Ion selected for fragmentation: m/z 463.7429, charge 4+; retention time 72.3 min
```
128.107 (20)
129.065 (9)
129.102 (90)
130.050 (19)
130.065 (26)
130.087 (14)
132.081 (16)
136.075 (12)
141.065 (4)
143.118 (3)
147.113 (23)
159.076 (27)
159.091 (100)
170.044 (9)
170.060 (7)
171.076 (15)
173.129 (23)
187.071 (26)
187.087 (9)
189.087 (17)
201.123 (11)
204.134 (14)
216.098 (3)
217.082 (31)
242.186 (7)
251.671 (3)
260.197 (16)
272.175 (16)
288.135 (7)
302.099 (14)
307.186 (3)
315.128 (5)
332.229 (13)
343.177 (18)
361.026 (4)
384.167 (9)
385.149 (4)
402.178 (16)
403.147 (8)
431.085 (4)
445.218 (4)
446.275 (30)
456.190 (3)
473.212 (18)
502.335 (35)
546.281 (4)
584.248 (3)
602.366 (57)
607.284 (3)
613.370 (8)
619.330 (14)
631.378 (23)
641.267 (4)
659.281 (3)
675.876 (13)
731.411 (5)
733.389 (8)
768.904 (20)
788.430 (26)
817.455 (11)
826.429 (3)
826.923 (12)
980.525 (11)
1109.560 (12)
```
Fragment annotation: 147.113 (y1), 204.134 (y2), 332.229 (y3), 502.335 (y5), 251.671 (y5++), 631.378 (y6), 817.455 (y7), 980.525 (y8), 1109.560 (y9), 619.330 (y10++), 675.876 (y11++), 733.389 (y12++), 768.904 (y13++), 201.123 (b2), 129.102 (y1-H2O), 130.087 (y1-NH3), 613.370 (y6-H2O), 307.186 (y6-H2O++), 546.281 (y9-H2O++), 173.129 (a2), 302.099 (int. DAD), 403.147 (int. TDAD), 607.284 (int. KEYW), 136.075 (imm. Y), 159.091 (imm. W)
Assignment: VTDADIKEYWEGLKGK (confidence 99%)
Modified residues: none
Molecular formula: C84H130N20O27
Precursor mass error: +0.6 ppm
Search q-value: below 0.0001
Source protein: Foldase protein PrsA (prsA, P24327)
Residues: 121-136
Protein's organism: Bacillus subtilis
Likely co-fragmented peptide: WTNAEGEGVWIK, charge 3, m/z 463.90; its peaks: 260.197 (y2), 288.135 (b2), 402.178 (b3), 446.275 (y3), 473.212 (b4), 602.366 (y5), 659.281 (b6), 731.411 (y6), 788.430 (y7)

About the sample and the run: Organisms in this study: Escherichia coli and Bacillus subtilis subsp. subtilis 6051-HGW. Experimental condition: strain: ATCC 6051; material: cells; medium: Bacillus minimal medium with glucose; treatment: glucose-2-13C labeling; dose: 0% 13C2 glucose (natural abundance). Protease: trypsin. Recorded with HCD fragmentation (instrument: Q Exactive Plus).